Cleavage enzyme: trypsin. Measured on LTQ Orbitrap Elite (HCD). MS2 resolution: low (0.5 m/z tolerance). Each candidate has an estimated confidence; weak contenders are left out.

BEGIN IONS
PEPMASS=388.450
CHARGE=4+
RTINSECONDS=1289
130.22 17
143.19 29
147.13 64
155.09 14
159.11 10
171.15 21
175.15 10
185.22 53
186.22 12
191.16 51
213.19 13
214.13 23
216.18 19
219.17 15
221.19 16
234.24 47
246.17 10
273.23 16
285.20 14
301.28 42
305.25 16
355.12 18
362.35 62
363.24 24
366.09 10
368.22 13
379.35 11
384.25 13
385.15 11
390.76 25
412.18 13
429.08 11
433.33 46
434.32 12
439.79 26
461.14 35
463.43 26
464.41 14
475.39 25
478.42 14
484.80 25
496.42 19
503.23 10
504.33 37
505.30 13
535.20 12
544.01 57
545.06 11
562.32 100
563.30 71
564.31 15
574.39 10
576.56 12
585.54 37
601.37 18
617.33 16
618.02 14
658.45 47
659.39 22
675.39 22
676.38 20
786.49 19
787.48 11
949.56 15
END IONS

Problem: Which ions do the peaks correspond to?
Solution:
y1 147.13
y2 234.24
y3 305.25
y4 362.35
y5 433.33
y6 504.33
y7 601.37
y7++ 301.28
y8 658.45
y9 786.49
y10 949.56
y10++ 475.39
y11++ 544.01
y12++ 617.33
y13+++ 461.14
b2 171.15
y2-H2O 216.18
a2 143.19
a5 574.39
y5 iso1 434.32
y6 iso1 505.30
y9 iso1 787.48

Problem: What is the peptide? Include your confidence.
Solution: VAFM[+15.9949]HYKGPAAGASK, 99%

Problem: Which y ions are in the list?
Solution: y1, y2, y3, y4, y5, y6, y7, y8, y9, y10, y11, y12 and y13.

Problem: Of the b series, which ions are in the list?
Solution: b2.

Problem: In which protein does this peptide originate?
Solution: Transcription activator effector binding (Ccel_3263, B8I0Z6, Ruminiclostridium cellulolyticum), residues 15 to 29.

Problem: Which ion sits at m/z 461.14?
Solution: Assignment for m/z 461.14: y13+++, i.e. the last 13 residues (FMHYKGPAAGASK), charge 3+.